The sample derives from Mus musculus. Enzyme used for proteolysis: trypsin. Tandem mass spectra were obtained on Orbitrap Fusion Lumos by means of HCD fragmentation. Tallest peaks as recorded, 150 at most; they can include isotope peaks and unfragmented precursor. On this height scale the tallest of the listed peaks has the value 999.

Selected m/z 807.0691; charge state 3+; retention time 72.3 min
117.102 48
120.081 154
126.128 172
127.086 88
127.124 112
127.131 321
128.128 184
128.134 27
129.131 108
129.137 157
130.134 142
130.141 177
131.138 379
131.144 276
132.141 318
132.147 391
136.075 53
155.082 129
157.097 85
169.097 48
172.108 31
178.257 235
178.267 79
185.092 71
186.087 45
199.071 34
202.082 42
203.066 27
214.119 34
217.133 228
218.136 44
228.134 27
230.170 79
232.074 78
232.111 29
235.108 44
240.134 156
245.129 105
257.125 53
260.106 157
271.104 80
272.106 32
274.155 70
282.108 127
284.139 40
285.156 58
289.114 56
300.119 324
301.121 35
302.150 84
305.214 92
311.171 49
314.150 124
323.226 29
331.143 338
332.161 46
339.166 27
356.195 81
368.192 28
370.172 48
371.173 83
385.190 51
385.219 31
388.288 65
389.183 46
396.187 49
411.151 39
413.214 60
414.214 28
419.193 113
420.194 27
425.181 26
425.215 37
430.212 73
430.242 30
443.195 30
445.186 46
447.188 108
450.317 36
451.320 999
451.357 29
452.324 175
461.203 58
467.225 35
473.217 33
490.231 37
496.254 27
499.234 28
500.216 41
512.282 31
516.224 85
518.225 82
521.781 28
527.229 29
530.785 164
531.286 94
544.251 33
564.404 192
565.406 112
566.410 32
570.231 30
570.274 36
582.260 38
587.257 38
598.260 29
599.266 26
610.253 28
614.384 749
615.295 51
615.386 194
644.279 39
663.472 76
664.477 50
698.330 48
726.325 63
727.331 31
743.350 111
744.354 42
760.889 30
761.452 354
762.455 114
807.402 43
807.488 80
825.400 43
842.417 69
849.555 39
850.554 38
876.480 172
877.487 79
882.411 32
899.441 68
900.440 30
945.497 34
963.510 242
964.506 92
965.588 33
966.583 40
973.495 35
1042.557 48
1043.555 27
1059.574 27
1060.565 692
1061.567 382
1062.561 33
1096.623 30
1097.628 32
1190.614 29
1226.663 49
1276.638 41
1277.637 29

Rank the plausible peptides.
VC[Carbamidomethyl]AVNAAGVGPFSEPSDFYK[TMTpro]
Confidence in the match: 99%
Runners-up: none close

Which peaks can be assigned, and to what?
y1 (451.32) | y2 (614.38) | y6 (1060.57) | tag reporter (132.15) | y6 isotope (1061.57) | tag reporter (131.14) | y3 (761.45) | b3 (331.14) | internal-PSD (300.12) | tag reporter (127.13) | tag reporter (132.14) | tag reporter (131.14) | y5 (963.51) | internal-PF-CO (217.13) | y2 isotope (615.39) | tag reporter (128.13) | tag reporter (130.14) | y1 isotope (452.32) | tag reporter (126.13) | y4 (876.48) | y6^2+ (530.79) | tag reporter (129.14) | b2 (260.11) | imm. F (120.08) | tag reporter (130.13) | internal-GP (155.08) | internal-PSD-H2O (282.11) | internal-PFS-H2O (314.15) | y3 isotope (762.46) | tag reporter (127.12) | b8 (743.35) | internal-PSDF (447.19) | tag reporter (129.13) | internal-PF (245.13) | y6^2+ isotope (531.29) | y5 isotope (964.51) | whole tag (305.21) | internal-GP-CO (127.09) | internal-GV (157.10) | internal-GPF (302.15) | internal-AVNA (356.20) | y4 isotope (877.49) | internal-C[Carbamidomethyl]A (232.07) | b4 (430.21) | internal-PS (185.09) | b9 (842.42) | b10 (899.44) | b8-NH3 (726.33) | internal-AVN (285.16) | internal-PFSE (461.20) | imm. Y (136.08) | internal-NAA (257.13) | b6 (615.30) | internal-GVGP (311.17) | y6-H2O (1042.56) | internal-GPFS (389.18) | internal-C[Carbamidomethyl]AVN (445.19) | internal-PFS (332.16) | internal-NA (186.09) | internal-PF-CO isotope (218.14) | internal-FS (235.11) | b9-NH3 (825.40) | b8 isotope (744.35) | y8 (1276.64) | internal-PSD isotope (301.12) | y5-H2O (945.50) | internal-VN (214.12) | b5 (544.25) | y6 2nd isotope (1062.56) | b10-NH3 (882.41) | b8-NH3 isotope (727.33) | y10^2+ (760.89) | b10 isotope (900.44) | b5-NH3 (527.23) | b6-NH3 (598.26) | y8 isotope (1277.64) | a2 (232.11) | y6-H2O^2+ (521.78) | internal-PSDFY (610.25) | tag reporter (128.13) | y6-H2O isotope (1043.56) | internal-AGV (228.13) | internal-SD (203.07)

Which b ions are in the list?
b2, b3, b4, b5, b6, b8, b9 and b10.